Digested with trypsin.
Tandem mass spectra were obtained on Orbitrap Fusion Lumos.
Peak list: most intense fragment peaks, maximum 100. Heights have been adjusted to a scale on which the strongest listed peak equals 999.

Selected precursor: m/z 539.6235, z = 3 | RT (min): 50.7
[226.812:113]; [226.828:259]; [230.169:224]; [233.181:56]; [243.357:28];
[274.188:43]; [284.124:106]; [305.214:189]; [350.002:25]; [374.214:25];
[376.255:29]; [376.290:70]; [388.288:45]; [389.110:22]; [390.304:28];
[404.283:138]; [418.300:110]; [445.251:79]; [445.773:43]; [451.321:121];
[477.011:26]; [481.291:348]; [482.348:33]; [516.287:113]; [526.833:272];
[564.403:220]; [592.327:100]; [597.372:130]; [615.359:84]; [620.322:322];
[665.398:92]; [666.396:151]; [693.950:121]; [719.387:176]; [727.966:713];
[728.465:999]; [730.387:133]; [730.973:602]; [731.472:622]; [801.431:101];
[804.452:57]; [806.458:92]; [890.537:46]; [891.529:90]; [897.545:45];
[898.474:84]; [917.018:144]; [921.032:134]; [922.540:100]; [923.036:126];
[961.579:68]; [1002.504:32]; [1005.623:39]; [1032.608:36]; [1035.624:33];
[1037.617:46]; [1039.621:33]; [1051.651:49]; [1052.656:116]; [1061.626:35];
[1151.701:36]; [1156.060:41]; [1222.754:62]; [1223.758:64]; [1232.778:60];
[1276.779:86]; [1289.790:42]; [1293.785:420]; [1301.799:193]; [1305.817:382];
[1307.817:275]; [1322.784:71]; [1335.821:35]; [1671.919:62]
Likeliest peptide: [+304.2071]-T[+27.9949]GEVPADVAAQAR
Match probability: 0.40
Alternatives: -
Observed mass: 1615.849 Da
Identified fragments: b3 (620.32); intact tag (305.21); b4 (719.39); y7 (730.39); y5 (516.29); y8 (801.43); a3 (592.33); y9 (898.47); y6 (615.36); y4 (445.25); b7 (1002.50); y3 (374.21)